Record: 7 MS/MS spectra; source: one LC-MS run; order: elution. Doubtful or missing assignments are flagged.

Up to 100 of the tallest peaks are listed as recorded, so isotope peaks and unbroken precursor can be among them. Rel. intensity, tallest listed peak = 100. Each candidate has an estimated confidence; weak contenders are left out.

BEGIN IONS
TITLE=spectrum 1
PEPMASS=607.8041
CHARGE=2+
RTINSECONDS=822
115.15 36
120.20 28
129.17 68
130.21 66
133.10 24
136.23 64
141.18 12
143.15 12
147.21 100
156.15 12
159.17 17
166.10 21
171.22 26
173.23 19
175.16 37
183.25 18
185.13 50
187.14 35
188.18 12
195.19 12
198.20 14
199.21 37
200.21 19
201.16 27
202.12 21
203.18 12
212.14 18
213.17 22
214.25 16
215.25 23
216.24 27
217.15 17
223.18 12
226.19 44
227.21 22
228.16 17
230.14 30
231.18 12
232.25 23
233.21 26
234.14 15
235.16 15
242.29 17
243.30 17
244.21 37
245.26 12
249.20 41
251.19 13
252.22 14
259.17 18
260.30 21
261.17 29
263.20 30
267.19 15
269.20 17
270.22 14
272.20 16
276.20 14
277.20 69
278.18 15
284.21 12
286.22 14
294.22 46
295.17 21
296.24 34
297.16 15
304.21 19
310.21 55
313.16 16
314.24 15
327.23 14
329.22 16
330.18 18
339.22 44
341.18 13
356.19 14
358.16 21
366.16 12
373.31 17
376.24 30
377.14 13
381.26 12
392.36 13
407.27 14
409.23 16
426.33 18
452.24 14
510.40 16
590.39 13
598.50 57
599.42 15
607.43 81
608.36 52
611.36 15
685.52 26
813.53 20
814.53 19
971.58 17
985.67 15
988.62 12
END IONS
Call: DNGNESPQLLK, 95%
Error: -0.2 ppm | Intensity explained: 18% | From protein: Protein MIX23 (725961, A0A7M7G8A2) | Residues: 88-98 | Taxon: Apis mellifera
Peaks accounted for: 129.17 = y1-H2O, 147.21 = y1, 212.14 = b2-H2O, 213.17 = b2-NH3, 230.14 = b2, 242.29 = y2-H2O, 259.17 = a3, 260.30 = y2, 269.20 = b3-H2O, 373.31 = y3, 598.50 = y5, 599.42 = y5 iso1, 685.52 = y6, 985.67 = y9

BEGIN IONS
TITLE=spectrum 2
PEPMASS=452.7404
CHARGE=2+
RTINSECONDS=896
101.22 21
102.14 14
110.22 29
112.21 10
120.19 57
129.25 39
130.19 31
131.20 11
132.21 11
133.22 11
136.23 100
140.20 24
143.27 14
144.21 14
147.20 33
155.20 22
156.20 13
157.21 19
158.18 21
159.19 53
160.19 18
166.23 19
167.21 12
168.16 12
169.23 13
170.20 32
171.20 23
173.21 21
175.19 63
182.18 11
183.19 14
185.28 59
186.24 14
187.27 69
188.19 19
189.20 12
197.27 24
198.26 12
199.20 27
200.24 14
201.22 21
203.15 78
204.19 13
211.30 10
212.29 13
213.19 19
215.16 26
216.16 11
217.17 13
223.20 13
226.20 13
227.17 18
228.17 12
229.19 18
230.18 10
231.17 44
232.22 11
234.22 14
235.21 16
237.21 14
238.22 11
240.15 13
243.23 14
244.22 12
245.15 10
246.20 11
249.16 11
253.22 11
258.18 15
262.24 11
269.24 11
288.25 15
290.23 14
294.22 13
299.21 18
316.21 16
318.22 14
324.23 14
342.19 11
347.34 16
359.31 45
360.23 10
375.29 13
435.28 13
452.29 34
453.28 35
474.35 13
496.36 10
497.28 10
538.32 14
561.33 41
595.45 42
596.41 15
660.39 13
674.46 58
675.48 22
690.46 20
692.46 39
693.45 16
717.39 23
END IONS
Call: TELSDLAR, 95%
Error: +0.1 ppm | Intensity explained: 21% | From protein: Nucleoprotein TPR (LOC412508, A0A7M7GU02) | Residues: 495-502 | Taxon: Apis mellifera
Peaks accounted for: 157.21 = y1-H2O, 158.18 = y1-NH3, 175.19 = y1, 203.15 = a2, 213.19 = b2-H2O, 231.17 = b2, 246.20 = y2, 316.21 = a3, 359.31 = y3, 360.23 = y3 iso1, 474.35 = y4, 561.33 = y5, 674.46 = y6, 675.48 = y6 iso1

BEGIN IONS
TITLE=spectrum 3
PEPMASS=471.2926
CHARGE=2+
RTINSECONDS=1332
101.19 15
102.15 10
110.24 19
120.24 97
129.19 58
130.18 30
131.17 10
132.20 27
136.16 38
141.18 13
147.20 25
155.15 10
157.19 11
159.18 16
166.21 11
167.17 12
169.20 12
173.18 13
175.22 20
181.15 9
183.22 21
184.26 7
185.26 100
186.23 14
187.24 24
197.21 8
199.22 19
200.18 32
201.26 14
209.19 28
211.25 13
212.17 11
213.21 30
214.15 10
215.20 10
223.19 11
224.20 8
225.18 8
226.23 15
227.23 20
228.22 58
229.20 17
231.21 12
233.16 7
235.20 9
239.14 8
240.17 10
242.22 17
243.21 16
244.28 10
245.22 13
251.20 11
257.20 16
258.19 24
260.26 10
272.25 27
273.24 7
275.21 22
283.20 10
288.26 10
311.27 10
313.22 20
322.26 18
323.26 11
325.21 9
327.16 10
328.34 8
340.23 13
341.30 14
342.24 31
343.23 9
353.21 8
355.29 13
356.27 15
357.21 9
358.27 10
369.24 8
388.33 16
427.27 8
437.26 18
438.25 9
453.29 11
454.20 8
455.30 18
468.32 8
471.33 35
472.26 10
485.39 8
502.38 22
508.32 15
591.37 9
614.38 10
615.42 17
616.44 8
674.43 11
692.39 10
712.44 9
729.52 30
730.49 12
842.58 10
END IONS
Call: VLNINLQK, 98%
Error: +0.1 ppm | Intensity explained: 23% | From protein: inositol-3-phosphate synthase (551143, A0A7M7R7B6) | Residues: 153-160 | Taxon: Apis mellifera
Peaks accounted for: 129.19 = y1-H2O, 147.20 = y1, 185.26 = a2, 213.21 = b2, 257.20 = y2-H2O, 258.19 = y2-NH3, 275.21 = y2, 388.33 = y3, 502.38 = y4, 615.42 = y5, 616.44 = y5 iso1, 712.44 = y6-NH3, 729.52 = y6, 730.49 = y6 iso1, 842.58 = y7

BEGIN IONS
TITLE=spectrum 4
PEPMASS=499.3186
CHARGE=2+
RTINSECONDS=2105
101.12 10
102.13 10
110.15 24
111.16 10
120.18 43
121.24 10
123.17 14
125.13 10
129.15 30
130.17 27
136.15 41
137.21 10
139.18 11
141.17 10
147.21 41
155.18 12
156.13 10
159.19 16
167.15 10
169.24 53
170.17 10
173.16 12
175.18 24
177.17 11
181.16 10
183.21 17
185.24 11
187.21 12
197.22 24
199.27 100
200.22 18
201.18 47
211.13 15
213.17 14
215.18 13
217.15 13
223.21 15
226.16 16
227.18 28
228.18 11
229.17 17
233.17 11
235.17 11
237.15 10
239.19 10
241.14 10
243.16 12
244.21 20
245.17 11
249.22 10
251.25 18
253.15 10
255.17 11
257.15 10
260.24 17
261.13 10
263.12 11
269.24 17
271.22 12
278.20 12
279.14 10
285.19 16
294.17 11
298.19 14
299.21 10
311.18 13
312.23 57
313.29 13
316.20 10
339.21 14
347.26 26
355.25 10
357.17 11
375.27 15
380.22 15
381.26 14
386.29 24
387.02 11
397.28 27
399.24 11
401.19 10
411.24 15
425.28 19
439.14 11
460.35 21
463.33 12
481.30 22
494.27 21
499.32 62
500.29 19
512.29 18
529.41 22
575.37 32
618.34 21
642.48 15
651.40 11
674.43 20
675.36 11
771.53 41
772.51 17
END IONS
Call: IIPVDISIK, 98%
Error: +0.7 ppm | Intensity explained: 22% | From protein: Small ribosomal subunit protein mS40 (552526, A0A7M7GPK0) | Residues: 58-66 | Taxon: Apis mellifera
Peaks accounted for: 129.15 = y1-H2O, 147.21 = y1, 199.27 = a2, 227.18 = b2, 243.16 = y2-NH3, 260.24 = y2, 347.26 = y3, 460.35 = y4, 575.37 = y5, 651.40 = b6, 674.43 = y6, 675.36 = y6 iso1, 771.53 = y7, 772.51 = y7 iso1

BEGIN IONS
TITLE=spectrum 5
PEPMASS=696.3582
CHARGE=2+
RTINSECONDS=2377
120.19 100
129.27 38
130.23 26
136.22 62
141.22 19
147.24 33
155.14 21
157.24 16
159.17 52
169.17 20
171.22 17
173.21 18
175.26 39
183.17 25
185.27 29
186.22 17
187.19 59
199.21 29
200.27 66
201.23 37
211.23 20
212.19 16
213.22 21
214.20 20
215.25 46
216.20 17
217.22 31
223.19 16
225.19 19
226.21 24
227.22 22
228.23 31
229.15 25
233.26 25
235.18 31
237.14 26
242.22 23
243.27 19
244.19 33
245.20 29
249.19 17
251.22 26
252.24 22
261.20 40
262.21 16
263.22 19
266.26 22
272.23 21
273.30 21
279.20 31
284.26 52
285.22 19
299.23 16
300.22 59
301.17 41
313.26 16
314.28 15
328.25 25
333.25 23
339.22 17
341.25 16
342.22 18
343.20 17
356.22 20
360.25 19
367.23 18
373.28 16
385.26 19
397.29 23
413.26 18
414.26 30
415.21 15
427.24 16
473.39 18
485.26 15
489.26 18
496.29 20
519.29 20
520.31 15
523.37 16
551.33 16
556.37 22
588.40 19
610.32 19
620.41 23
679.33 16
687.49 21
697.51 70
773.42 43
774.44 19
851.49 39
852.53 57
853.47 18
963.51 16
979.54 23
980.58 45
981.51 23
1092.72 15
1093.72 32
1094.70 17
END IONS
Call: DAIIQGFQWGTR, 85%
Error: +1.8 ppm | Intensity explained: 19% | From protein: 116 kDa U5 small nuclear ribonucleoprotein component (410414, A0A7M7R7N9) | Residues: 772-783 | Taxon: Apis mellifera
Peaks accounted for: 120.19 = imm F, 157.24 = y1-H2O, 169.17 = b2-H2O, 175.26 = y1, 187.19 = b2, 272.23 = a3, 300.22 = b3, 333.25 = y3, 385.26 = a4, 413.26 = b4, 519.29 = y4, 523.37 = b5-H2O, 687.49 = parent-H2O²⁺, 851.49 = y7, 979.54 = y8, 1092.72 = y9

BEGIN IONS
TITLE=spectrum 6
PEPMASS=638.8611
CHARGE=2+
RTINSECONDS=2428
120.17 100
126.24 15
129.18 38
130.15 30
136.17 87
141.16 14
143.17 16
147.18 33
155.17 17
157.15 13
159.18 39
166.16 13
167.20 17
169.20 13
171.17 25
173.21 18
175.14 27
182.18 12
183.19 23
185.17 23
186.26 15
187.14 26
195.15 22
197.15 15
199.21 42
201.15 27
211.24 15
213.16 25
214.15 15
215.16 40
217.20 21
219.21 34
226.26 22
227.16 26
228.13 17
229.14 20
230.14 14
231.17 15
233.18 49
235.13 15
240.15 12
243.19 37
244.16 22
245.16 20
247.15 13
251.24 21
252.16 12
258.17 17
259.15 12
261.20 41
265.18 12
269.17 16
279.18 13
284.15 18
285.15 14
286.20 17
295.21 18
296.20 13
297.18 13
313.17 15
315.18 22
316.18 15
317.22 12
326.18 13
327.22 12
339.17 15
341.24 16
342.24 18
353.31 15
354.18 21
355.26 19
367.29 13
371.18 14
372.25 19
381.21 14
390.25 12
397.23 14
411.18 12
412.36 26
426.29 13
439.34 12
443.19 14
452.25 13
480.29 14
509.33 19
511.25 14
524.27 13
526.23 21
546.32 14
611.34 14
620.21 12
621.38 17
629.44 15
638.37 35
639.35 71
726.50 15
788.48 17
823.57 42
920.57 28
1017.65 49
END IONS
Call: ELFVEIAQTVK, 35%
Peaks accounted for: 120.17 = imm F, 129.18 = y1-H2O, 147.18 = y1, 215.16 = a2, 243.19 = b2, 372.25 = b3-H2O, 390.25 = b3, 546.32 = y5, 788.48 = y7

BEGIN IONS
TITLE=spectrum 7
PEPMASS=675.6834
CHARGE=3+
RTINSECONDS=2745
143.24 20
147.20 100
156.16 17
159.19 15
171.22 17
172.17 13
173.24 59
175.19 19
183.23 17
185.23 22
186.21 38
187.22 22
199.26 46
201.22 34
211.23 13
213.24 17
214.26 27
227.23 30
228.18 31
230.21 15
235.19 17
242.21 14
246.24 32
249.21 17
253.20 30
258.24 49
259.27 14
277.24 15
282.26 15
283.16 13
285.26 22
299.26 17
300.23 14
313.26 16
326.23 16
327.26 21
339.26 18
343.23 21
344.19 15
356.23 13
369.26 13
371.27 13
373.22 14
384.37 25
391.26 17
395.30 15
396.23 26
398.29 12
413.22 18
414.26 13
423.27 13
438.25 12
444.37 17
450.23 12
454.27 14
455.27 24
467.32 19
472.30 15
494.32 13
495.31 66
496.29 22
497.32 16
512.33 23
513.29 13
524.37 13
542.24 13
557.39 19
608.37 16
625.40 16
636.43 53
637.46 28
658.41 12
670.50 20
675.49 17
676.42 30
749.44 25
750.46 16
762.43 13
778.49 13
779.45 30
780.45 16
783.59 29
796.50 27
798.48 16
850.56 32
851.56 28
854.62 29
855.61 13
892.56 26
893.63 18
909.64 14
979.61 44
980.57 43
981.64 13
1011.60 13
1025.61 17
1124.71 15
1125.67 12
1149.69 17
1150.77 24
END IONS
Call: unassigned

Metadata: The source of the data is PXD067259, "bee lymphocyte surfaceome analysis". The sample originates from Apis mellifera. Experimental condition: material: hemocytes; extract: cell-surface tryptic shaving peptides. enzyme=trypsin. For these measurements the instrument was Orbitrap Exploris 240 and fragmentation was done by HCD. Fragment masses are of low resolution, good to about 0.5 m/z.